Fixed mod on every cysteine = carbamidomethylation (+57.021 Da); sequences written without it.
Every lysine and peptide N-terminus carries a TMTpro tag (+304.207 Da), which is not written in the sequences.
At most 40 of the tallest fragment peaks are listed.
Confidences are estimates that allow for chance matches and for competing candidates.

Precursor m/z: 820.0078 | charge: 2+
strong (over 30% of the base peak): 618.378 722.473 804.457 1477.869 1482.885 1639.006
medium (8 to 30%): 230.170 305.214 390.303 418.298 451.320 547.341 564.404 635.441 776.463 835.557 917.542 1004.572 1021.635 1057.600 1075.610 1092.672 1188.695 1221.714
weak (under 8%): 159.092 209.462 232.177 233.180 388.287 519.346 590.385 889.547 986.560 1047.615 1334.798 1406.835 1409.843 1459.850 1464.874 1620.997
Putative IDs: {"LEAWLSALK": 0.99}
PTMs: only the fixed ones | Formula: C65[13C]14H129N13[15N]4O19 | Error: +0.5 ppm | Protein's organism: Python bivittatus | Residues whose order the peaks leave open: none
What each peak is:
m/z 451.320: y1 +K
m/z 564.404: y2 +L
m/z 635.441: y3 +A
m/z 722.473: y4 +S
m/z 835.557: y5 +L
m/z 1021.635: y6 +W
m/z 1092.672: y7 +A
m/z 1221.714: y8 +E
m/z 418.298: b1 +L
m/z 547.341: b2 +E
m/z 618.378: b3 +A
m/z 804.457: b4 +W
m/z 917.542: b5 +L
m/z 1004.572: b6 +S
m/z 1075.610: b7 +A
m/z 1188.695: b8 +L
m/z 986.560: b6-18
m/z 1057.600: b7-18
m/z 390.303: a1
m/z 519.346: a2
m/z 590.385: a3
m/z 776.463: a4
m/z 889.547: a5
m/z 1047.615: a7
m/z 1639.006: p
m/z 159.092: immonium W
m/z 305.214: whole tag

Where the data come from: organism=Python bivittatus. Protease used: trypsin. The instrument was Q Exactive HF-X. These are deconvoluted peaks, so an ion of higher charge, the precursor included, can appear at its 1+ m/z.